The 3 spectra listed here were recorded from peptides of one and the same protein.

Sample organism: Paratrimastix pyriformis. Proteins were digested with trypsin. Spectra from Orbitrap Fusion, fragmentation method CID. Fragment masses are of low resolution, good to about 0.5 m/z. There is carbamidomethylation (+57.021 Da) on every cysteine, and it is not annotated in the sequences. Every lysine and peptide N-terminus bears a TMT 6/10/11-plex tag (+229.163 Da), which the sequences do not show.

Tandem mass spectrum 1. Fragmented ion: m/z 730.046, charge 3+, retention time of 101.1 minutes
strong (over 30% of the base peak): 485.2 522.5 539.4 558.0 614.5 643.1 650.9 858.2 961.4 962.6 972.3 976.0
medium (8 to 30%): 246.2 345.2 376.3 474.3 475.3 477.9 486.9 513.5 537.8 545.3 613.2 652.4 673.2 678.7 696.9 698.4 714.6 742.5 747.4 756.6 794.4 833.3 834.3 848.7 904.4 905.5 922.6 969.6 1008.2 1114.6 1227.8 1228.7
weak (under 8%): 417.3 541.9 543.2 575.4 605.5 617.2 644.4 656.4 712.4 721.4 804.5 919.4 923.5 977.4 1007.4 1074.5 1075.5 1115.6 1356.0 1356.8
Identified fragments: y2 246.2; y3 345.2; y4 474.3; y5 545.3; y7 833.3; y7(2+) 417.3; y8 904.4; y9 961.4; y10 1074.5; y10(2+) 537.8; b3 543.2; b5 742.5; b7(2+) 486.9; b8(2+) 522.5; b9 1114.6; b9(2+) 558.0; b10 1227.8; b10(2+) 614.5; b11(2+) 643.1; b12(2+) 678.7; b15(2+) 858.2; b16(2+) 922.6; b18(2+) 1007.4; b10-H2O(2+) 605.5; y6 or y13(2+) 673.2; b17(2+) or b7 972.3; y4 iso1 475.3; y7 iso1 834.3; y8 iso1 905.5; y9 iso1 962.6; b9 iso1 1115.6; b10 iso1 1228.7
Proposed peptide: AELAQTEAALGACQAEVAR (confident, 99%)

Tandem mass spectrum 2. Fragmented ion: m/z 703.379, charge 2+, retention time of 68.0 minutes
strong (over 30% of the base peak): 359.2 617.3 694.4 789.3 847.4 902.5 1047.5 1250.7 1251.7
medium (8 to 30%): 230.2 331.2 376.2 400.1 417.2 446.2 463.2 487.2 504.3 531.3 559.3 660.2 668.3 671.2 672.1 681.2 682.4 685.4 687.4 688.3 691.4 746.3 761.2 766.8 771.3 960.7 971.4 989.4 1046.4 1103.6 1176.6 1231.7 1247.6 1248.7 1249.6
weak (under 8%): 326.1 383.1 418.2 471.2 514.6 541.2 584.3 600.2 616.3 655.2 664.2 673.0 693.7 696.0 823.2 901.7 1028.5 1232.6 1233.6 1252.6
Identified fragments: y4 417.2; y5 504.3; y6 617.3; y7 746.3; y8 847.4; y9 960.7; y10 1047.5; b1 359.2; b2 446.2; b3 559.3; b4 660.2; b5 789.3; b6 902.5; b7 989.4; b8 1046.4; b9 1103.6; b10 1231.7; y4-NH3 400.1; y5-NH3 487.2; y6-NH3 600.2; b3-H2O 541.2; b5-H2O 771.3; b7-H2O 971.4; b8-H2O 1028.5; a1 331.2; a3 531.3; parent-H2O(2+) 694.4; b10 iso1 1232.6
Proposed peptide: ESLTELSGGQR (confident, 99%)

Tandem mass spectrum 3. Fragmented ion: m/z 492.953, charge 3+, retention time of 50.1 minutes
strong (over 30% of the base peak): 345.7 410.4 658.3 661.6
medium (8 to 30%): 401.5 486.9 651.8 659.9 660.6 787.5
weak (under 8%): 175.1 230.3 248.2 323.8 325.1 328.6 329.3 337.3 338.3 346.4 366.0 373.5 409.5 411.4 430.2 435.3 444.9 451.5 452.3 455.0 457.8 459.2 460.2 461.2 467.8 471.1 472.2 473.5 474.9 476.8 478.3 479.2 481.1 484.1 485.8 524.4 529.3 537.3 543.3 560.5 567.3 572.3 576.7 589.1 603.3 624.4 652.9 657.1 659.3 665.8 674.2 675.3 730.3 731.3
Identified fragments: y1 175.1; y4(2+) 345.7; y5(2+) 410.4; y7(2+) 524.4; b2 430.2; b4 658.3; b5 787.5; b8(2+) 651.8; y5-H2O(2+) 401.5; parent-H2O(3+) 486.9; b4 iso1 659.3
Proposed peptide: AELDETGKR (confident, 99%)

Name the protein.
Structural maintenance of chromosomes protein (PAPYR_5151, A0ABQ8UIM5).